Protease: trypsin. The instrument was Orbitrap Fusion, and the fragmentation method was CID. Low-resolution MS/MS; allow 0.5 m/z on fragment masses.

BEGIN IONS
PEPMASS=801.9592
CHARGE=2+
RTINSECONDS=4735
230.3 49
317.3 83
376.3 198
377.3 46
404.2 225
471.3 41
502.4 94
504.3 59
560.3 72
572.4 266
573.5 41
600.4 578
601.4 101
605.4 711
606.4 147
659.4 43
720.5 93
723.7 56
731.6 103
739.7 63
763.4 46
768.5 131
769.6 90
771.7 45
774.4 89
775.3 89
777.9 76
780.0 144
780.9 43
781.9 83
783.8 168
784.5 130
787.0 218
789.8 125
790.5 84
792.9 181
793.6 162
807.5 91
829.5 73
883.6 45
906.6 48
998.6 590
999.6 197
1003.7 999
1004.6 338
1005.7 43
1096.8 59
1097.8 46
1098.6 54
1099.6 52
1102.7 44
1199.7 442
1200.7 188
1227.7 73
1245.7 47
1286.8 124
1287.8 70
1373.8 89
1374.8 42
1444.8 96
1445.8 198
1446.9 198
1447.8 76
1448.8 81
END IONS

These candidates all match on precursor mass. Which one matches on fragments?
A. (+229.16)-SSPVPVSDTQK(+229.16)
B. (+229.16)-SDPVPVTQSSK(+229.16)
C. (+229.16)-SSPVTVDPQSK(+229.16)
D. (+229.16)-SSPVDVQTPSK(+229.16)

(+229.16)-SSPVPVSDTQK(+229.16), choice A. Number of matched b and y ions: 18 for A, 4 for B, 10 for C and 12 for D.

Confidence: confident
Ion assignments:
504.3	y2
605.4	y3
720.5	y4
807.5	y5
906.6	y6
1003.7	y7
502.4	y7(2+)
1102.7	y8
1199.7	y9
1286.8	y10
317.3	b1
404.2	b2
600.4	b4
883.6	b7
998.6	b8
1099.6	b9
1227.7	b10
790.5	y5-17
572.4	a4
768.5	a6
376.3	y1 or a2
792.9	precursor-18(2+)
601.4	b4+i
606.4	y3+i
999.6	b8+i
1004.6	y7+i
1200.7	y9+i
1287.8	y10+i